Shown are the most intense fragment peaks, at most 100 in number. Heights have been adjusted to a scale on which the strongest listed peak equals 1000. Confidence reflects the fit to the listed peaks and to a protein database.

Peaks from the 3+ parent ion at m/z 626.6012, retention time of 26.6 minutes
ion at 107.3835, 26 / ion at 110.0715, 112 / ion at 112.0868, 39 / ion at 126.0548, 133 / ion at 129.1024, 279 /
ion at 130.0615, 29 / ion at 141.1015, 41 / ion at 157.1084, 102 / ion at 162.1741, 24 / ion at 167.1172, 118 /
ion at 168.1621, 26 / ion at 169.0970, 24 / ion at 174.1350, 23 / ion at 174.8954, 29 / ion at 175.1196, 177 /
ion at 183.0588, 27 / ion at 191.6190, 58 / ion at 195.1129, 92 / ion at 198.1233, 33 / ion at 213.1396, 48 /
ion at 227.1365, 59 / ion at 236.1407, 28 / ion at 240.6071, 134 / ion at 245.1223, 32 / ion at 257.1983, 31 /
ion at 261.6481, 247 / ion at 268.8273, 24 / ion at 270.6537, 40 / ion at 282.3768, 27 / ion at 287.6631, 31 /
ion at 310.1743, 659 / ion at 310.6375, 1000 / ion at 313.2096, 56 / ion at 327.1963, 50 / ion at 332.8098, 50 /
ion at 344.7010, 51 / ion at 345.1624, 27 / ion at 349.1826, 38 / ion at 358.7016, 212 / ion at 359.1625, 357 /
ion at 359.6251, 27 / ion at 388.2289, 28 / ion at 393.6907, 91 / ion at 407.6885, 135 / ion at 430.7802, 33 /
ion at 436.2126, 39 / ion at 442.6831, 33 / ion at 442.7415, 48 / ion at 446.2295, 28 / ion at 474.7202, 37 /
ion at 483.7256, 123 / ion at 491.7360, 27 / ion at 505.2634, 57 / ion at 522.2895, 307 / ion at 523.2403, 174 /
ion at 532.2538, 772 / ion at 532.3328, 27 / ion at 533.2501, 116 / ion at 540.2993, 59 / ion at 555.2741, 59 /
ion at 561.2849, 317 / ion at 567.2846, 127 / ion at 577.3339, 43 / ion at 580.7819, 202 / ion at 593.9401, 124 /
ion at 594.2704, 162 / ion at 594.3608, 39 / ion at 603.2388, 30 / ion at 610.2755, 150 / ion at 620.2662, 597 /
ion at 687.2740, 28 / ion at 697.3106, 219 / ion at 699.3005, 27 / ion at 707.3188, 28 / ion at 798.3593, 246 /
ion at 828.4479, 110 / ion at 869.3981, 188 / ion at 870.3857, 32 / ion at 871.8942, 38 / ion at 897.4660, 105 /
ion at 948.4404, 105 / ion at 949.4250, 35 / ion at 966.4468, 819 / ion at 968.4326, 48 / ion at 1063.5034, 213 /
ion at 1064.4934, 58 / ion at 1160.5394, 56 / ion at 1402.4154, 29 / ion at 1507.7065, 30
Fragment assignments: imm R-NH3 at 112.0868; int(PA-CO) at 141.1015; b2^2 at 157.1084; int(PP-CO) at 167.1172; int(PA) at 169.0970; y1 at 175.1196; b3-H3PO4^2 at 191.6190; int(PP) at 195.1129; b4-H3PO4^2 at 227.1365; b3^2 at 240.6071; y2-NH3 at 245.1223; b5-H3PO4^2 at 310.6375; b2 at 313.2096; y3 at 349.1826; b6-H3PO4^2 at 359.1625; b5^2 at 359.6251; b7-H3PO4^2 at 407.6885; y4 at 436.2126; y10-H2O^2 at 474.7202; y10^2 at 483.7256; b9-H3PO4^2 at 491.7360; y5 at 523.2403; y11^2 at 532.2538; y12^2 at 580.7819; precursor-H3PO4^3 at 593.9401; precursor-H3PO4^3 iso1 at 594.2704; y6 at 610.2755; b5-H3PO4 at 620.2662; y7 at 697.3106; y8 at 798.3593; y9 at 869.3981; y10-H2O at 948.4404; y10-NH3 at 949.4250; y10 at 966.4468; y11 at 1063.5034; y12 at 1160.5394
Best candidate: RRS[Phospho]AS[Phospho]PPPATSSSSSSR [0.99]
Mods: phosphorylation on S3 and phosphorylation on S5 | Theoretical neutral mass: 1876.7830 Da | Backbone bonds with an ion: 13 of 16 | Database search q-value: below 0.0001 | Taxon: Homo sapiens | Neutral mass: 1876.782 Da | Residues the ladder does not order: A4-S5

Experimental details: The sample was prepared from Homo sapiens. Recorded for this sample: health: multiple myeloma; strain: AMO-1; extract: phosphopeptide enrichment (Fe3+-IMAC). Protease for the digest: trypsin. MS2 spectra: HCD, acquired on Q Exactive Plus.